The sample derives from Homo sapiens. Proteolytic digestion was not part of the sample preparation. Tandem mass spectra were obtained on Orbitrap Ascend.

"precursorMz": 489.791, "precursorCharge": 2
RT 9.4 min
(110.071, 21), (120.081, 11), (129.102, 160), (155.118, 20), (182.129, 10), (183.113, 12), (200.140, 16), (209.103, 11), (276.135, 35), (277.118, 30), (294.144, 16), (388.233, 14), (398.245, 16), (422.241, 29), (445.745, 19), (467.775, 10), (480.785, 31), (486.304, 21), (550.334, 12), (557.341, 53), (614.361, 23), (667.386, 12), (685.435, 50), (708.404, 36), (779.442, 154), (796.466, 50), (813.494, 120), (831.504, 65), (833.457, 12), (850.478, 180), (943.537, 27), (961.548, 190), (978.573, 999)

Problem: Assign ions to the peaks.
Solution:
ion	m/z
y2	294.144
y3	422.241
y4	550.334
y6	708.404
y7	779.442
y8	850.478
b2	200.140
b6	557.341
b7	685.435
b8	813.494
y2-H2O	276.135
y2-NH3	277.118
y8-NH3	833.457
b2-H2O	182.129
b2-NH3	183.113
b8-NH3	796.466
b8-H2O 2+	398.245
parent-H2O 2+	480.785
parent	978.573
TKKQ internal	486.304
Imm-F	120.081

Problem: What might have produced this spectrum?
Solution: KAAGTKKQF (very high)